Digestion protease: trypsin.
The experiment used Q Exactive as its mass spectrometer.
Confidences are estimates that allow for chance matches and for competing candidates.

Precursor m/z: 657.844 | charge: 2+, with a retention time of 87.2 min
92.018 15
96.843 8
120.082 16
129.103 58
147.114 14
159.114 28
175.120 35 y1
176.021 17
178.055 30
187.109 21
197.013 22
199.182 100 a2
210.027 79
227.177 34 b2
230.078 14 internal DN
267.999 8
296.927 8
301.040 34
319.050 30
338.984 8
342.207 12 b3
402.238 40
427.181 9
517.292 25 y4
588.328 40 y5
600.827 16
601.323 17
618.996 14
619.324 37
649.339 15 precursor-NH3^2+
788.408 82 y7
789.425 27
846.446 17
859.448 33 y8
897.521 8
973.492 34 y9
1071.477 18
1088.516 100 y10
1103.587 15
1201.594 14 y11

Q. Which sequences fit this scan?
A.
1. LLDNAEAAGWVR (prob. 99%)

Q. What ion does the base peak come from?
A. The peak at m/z 199.182 belongs to a2, i.e. the first 2 residues (LL), charge 1+, minus CO.

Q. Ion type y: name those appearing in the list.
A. y1, y4, y5, y7, y8, y9, y10 and y11.